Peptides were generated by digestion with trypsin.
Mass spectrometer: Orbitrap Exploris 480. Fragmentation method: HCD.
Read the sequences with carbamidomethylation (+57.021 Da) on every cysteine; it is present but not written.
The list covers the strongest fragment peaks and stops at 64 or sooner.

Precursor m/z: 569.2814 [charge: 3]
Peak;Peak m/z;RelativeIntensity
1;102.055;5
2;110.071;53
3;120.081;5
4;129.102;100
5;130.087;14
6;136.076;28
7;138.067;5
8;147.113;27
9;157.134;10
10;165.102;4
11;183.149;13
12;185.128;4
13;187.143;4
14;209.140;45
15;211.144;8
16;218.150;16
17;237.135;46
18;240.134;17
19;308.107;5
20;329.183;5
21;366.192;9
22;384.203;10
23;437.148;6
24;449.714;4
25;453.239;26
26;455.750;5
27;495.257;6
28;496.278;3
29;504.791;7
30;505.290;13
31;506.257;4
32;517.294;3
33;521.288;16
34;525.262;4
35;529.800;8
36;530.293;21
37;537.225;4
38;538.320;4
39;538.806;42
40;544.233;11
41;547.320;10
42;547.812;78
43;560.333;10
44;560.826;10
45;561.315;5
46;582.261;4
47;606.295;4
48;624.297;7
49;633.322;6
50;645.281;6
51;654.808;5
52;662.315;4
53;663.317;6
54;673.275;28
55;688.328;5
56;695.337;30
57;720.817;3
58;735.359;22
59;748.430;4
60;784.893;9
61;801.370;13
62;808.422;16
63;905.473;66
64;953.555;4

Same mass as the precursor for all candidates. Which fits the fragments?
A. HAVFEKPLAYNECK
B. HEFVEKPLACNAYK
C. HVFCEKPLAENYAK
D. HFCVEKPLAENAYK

Select C (HVFCEKPLAENYAK).

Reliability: 99%
Peak labels: 102.055 imm E; 110.071 imm H; 120.081 imm F; 129.102 y1-H2O; 130.087 y1-NH3; 136.076 imm Y; 147.113 y1; 157.134 internal LA-CO; 183.149 internal PL-CO; 185.128 internal LA; 209.140 a2; 211.144 internal PL; 218.150 y2; 237.135 b2; 308.107 internal FC; 366.192 b3-H2O; 384.203 b3; 437.148 internal FCE; 449.714 b7++; 453.239 y8++; 495.257 y4; 506.257 b8++; 517.294 y9++; 544.233 b4; 606.295 b10++; 624.297 y5; 645.281 a5; 654.808 b11-NH3++; 663.317 b11++; 673.275 b5; 688.328 internal PLAENY; 695.337 y6; 735.359 y12++; 784.893 y13++; 801.370 b6; 808.422 y7; 905.473 y8